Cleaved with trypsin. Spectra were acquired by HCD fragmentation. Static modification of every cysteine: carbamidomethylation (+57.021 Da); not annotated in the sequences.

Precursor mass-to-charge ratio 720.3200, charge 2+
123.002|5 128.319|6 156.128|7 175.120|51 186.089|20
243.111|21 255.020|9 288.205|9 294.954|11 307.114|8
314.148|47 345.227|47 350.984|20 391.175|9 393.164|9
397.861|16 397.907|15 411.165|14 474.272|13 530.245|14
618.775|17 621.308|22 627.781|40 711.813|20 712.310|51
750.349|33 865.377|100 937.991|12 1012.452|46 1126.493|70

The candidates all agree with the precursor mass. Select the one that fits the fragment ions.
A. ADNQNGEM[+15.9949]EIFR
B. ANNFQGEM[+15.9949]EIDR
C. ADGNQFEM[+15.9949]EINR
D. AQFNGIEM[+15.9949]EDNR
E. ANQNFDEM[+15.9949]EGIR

E, that is, ANQNFDEM[+15.9949]EGIR. Matched b and y ions stand at 1 for A, 4 for B, 1 for C, 1 for D and 12 for E.

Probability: 99%
Peak assignments:
865.377,y7
1126.493,y9
175.120,y1
314.148,b3
345.227,y3
1012.452,y8
627.781,y10++
750.349,y6
621.308,y5
243.111,internal NQ
711.813,precursor-NH3++
186.089,b2
618.775,y10-H2O++
411.165,b4-NH3
474.272,y4
288.205,y2